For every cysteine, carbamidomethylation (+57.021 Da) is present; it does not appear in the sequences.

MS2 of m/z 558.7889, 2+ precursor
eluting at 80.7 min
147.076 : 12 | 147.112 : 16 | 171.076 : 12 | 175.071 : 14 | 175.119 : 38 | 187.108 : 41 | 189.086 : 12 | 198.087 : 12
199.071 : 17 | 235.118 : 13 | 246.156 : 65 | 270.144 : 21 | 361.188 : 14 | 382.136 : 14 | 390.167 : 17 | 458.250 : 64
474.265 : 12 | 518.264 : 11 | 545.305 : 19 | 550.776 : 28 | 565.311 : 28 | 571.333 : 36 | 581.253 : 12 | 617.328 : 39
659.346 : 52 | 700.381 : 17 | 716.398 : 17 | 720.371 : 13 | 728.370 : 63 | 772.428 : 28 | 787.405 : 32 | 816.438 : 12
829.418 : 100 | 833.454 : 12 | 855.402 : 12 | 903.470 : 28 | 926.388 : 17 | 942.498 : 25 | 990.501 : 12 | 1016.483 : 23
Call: SSLTYNLYR
Certainty: almost certain
Alternative assignments: none in contention
Formula: C50H77N13O16; Monoisotopic mass: 1115.5611 Da; Error: +1.9 ppm; Matched intensity: 29%; Backbone bonds with an ion: 5 of 8; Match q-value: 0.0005; Organism: Bdellovibrio bacteriovorus
Annotation: 147.08 [a2]; 175.07 [b2]; 175.12 [y1]; 270.14 [b3-H2O]; 565.31 [y4]; 728.37 [y5]; 829.42 [y6]; 942.50 [y7]

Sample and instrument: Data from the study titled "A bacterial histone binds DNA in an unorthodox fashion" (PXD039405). Sample conditions: organism: Bdellovibrio bacteriovorus; material: cells; extract: whole cell extract; method: Q Exactive, HCD, 120 min gradient. The sample was digested using trypsin. The peptide ions were fragmented by HCD.